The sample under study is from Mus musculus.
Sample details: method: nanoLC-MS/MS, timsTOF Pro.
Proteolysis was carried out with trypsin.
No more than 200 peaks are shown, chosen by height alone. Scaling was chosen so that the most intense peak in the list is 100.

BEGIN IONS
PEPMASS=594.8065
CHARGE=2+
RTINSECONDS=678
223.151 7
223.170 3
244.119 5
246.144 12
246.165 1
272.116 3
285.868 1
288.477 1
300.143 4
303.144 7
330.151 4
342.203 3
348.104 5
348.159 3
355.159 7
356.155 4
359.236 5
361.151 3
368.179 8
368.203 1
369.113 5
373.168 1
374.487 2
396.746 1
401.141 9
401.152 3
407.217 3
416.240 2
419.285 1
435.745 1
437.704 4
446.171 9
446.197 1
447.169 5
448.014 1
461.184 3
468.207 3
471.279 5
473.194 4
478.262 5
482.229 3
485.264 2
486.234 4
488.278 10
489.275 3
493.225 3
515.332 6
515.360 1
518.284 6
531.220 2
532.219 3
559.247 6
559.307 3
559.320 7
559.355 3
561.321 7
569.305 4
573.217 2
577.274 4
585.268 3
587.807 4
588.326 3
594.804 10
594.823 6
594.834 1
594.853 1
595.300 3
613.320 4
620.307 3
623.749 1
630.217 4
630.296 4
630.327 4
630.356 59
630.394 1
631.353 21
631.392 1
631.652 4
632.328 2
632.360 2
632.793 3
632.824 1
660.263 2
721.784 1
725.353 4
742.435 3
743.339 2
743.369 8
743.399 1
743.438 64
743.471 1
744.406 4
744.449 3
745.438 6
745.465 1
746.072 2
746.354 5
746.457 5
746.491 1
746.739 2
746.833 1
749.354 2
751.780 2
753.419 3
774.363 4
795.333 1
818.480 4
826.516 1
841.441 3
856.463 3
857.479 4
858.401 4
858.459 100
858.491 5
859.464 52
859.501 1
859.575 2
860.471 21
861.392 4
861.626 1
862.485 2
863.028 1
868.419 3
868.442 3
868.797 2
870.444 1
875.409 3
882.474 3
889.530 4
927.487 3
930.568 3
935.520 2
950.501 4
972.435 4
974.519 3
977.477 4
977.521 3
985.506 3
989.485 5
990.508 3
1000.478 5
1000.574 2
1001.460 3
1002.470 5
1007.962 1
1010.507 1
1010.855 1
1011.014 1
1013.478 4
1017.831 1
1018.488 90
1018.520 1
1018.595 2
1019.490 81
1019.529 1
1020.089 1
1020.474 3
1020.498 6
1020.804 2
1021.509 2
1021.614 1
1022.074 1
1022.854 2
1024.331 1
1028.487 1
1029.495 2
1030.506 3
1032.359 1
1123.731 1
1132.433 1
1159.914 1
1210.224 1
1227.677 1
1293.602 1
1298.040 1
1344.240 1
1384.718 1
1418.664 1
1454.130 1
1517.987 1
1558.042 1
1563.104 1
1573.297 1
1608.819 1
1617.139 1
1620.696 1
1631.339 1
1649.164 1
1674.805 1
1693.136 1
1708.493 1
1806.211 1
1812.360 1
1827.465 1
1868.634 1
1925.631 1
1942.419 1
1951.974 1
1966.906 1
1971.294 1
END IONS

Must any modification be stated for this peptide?
Yes, the peptide is modified: carbamidomethylation on the N-terminus and carbamidomethylation on C2.

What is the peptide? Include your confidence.
* [Carbamidomethyl]-IC[Carbamidomethyl]DIAAELAR	highly likely, 85%

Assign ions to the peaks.
a2 (303.144); y3 (359.236); b3 (446.171); y4 (488.278); b4 (559.247); y5 (559.320); prec^2 (594.804); y6-NH3 (613.320); b5 (630.296); y6 (630.356); y6 isotope (631.353); y7 (743.438); y8-NH3 (841.441); y8 (858.459); y8 isotope (859.464); y8 2nd isotope (860.471); y9-H2O (1000.478); y9-NH3 (1001.460); y9 (1018.488); y9 isotope (1019.490)

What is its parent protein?
Importin-5 (Ipo5, Q8BKC5), residues 109 to 118.

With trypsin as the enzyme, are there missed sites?
No.

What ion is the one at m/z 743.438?
The m/z 743.438 peak is y7, meaning the last 7 residues (IAAELAR), charge 1+.

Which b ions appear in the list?
b3, b4 and b5.